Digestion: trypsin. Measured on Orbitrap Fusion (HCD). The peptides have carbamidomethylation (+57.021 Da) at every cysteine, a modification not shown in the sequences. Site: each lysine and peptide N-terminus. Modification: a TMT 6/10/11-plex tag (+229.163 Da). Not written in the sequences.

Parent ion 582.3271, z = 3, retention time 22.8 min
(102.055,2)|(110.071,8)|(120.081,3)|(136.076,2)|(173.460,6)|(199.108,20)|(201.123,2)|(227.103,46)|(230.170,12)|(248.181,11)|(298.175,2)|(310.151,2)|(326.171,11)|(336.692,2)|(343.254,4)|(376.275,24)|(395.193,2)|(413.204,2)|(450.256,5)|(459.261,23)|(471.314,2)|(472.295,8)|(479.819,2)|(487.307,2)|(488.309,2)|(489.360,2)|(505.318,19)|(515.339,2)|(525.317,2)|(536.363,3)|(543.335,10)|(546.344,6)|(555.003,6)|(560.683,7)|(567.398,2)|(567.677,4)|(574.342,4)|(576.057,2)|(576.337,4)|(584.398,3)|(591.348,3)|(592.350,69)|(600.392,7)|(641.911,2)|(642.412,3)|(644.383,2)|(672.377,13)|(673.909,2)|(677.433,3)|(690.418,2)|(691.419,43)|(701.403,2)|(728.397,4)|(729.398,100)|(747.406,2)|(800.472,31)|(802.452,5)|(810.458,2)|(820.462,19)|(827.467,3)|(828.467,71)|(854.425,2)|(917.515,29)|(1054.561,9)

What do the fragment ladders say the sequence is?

The precursor at m/z 582.3271 with charge 3+ has a neutral mass of 1743.959 Da.

With water plus a proton (19.018) as the starting point, the y ladder from the C-terminus reads:
y1 376.275: +357.257 = K(+229.16)
y2 505.318: +129.043 = E
y3 592.350: +87.032 = S
y4 691.419: +99.069 = V
y5 820.462: +129.043 = E
y6 917.515: +97.053 = P
Delta mass, final y ion to intact peptide (MH+): 827.45 = a stretch that the mass alone does not identify

Beginning at a proton (1.007), read the b ions from the N-terminus:
b1 343.254: +342.247 = L/I with the terminal +229.16
b2 472.295: +129.041 = E
b3 543.335: +71.040 = A
b4 672.377: +129.042 = E
b5 729.398: +57.021 = G
b6 828.467: +99.069 = V
b8 1054.561: +226.094 = a gap (could be E + P, in either order)

The matching sequence is LEAEGVPEVSEK, which has a calculated mass of 1743.966 Da. The steps do not tell L from I, so the letters chosen there are not shown by the ladders.

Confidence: confident
Annotated peaks:
102.055 → imm E
199.108 → int(PE-28)
227.103 → int(PE)
230.170 → whole tag
326.171 → int(VPE)
343.254 → b1
376.275 → y1
413.204 → int(PEVS)
450.256 → y6-18^2+
459.261 → y6^2+
472.295 → b2
487.307 → y2-18
505.318 → y2
515.339 → a3
543.335 → b3
574.342 → y3-18
592.350 → y3
644.383 → a4
672.377 → b4
691.419 → y4
701.403 → a5
729.398 → b5
800.472 → a6
802.452 → y5-18
810.458 → b6-18
820.462 → y5
828.467 → b6
917.515 → y6
1054.561 → b8